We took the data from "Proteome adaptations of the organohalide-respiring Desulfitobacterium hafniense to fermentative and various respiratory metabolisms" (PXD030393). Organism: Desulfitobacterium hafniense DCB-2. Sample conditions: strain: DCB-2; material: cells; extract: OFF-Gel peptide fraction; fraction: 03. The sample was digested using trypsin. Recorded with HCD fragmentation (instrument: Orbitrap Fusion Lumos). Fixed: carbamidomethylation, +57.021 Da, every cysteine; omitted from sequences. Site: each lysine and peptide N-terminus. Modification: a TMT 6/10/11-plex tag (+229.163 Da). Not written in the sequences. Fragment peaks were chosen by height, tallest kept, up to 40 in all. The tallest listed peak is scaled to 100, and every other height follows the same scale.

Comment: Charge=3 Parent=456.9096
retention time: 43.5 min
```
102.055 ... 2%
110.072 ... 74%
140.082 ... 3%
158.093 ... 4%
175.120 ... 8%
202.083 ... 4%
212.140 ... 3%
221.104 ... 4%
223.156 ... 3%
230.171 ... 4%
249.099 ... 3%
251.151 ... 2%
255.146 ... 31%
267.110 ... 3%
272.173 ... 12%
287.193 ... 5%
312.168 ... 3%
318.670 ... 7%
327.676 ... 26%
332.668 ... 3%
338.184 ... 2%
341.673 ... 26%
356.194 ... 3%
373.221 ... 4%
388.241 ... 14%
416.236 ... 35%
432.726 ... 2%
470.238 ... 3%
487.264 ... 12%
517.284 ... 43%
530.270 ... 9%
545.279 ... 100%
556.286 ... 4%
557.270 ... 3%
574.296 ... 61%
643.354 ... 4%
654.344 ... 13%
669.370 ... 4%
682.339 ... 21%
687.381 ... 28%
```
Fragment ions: 175.120 y1 +R | 272.173 y2 +P | 373.221 y3 +T | 487.264 y4 +N | 574.296 y5 +S | 687.381 y6 +L | 287.193 b1 +G | 416.236 b2 +E | 545.279 b3 +E | 682.339 b4 +H | 341.673 b4^2 | 158.093 y1-NH3 | 255.146 y2-NH3 | 356.194 y3-NH3 | 470.238 y4-NH3 | 556.286 y5-H2O | 557.270 y5-NH3 | 669.370 y6-H2O | 332.668 b4-H2O^2 | 432.726 b6-H2O^2 | 388.241 a2 | 517.284 a3 | 654.344 a4 | 202.083 internal SN | 223.156 internal HL-CO | 249.099 internal EH-H2O | 251.151 internal HL | 267.110 internal EH | 338.184 internal HLS | 102.055 immonium E | 110.072 immonium H | 230.171 cleaved tag
Rank 1: GEEHLSNTPR 0.99
Monoisotopic mass: 1367.6996 Da
Error: +5.4 ppm
Matched intensity: 90%
Backbone bonds with an ion: 9 of 9
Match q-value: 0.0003
Protein: Glutamate--tRNA ligase (gltX, Q250Q8)
Protein positions: 212-221
Taxon: Desulfitobacterium hafniense
Precursor neutral mass: 1367.707 Da
Residues the ladder does not order: none